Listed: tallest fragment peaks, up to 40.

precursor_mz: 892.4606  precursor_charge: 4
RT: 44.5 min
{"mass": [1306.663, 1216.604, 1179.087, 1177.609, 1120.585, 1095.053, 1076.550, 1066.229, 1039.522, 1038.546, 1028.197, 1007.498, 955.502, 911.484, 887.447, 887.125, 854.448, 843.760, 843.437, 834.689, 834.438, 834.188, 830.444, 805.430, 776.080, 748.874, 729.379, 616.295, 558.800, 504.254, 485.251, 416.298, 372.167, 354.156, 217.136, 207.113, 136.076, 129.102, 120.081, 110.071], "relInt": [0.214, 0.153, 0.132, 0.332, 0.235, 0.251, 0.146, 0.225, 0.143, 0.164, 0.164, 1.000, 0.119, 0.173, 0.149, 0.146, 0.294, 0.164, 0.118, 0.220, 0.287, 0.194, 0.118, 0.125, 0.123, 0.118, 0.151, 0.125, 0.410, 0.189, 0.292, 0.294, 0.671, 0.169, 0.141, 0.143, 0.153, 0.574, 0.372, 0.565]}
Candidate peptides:
* SFHIMLTVFHPETLYGMKKWLPFCEDLRK | 90%
PTMs: none; Formula: C168H252N40O40S3; Theoretical neutral mass: 3565.8077 Da; Precursor error: +1.6 ppm; Cleavages seen: 9 of 28; Source protein: Uncharacterized protein (Amuc_1219, B2URF9); Residues: 48-76; Species: Akkermansia muciniphila; Observed mass: 3565.813 Da; Order not shown by the fragments: S1-H3, T7-H10, P11-K19, P22-D26, L27-K29
Assigned peaks: {"Imm-H": 110.07, "Imm-F": 120.08, "y1-H2O": 129.10, "Imm-Y": 136.08, "a2": 207.11, "b3-H2O": 354.16, "b3": 372.17, "y3": 416.30, "b4": 485.25, "y8^2": 504.25, "b5": 616.30, "b6": 729.38, "b8-H2O": 911.48, "y8": 1007.50, "y25^3": 1028.20, "y9": 1120.59, "y19^2": 1177.61, "y10": 1306.66}

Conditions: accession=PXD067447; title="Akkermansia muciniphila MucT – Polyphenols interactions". Sample origin: Akkermansia muciniphila ATCC BAA-835. Sample conditions: strain: MucT (ATCC BAA-835); material: cells; medium: basal medium; treatment: vehicle control; time: 21 h. The proteins had been digested by trypsin. Peptides were fragmented with HCD and the spectra were recorded on Orbitrap Exploris 480.